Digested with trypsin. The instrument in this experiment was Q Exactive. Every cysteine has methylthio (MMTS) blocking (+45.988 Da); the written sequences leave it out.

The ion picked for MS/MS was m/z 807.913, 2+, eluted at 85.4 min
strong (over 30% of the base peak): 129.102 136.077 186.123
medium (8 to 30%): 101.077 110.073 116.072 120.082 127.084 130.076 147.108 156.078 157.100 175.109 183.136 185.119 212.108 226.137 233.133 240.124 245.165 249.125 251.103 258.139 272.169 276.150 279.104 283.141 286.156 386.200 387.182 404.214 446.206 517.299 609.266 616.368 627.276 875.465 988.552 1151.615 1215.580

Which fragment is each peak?
- y1-H2O, 129.102
- Y immonium, 136.077
- a2, 251.103
- y3-H2O, 386.200
- y3, 404.214
- b4-H2O, 446.206
- y4, 517.299
- b5-H2O, 609.266
- y5, 616.368
- b5, 627.276
- y7, 875.465
- y8, 988.552
- y9, 1151.615

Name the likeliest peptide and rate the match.
YDGKYLMQVLQEK (0.99)

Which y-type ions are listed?
y3, y4, y5, y7, y8 and y9.

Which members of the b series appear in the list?
b5.

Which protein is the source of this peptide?
Patatin group A-3 (Q2MY58), residues 126 to 138; it is shared, with other genes numbering 15.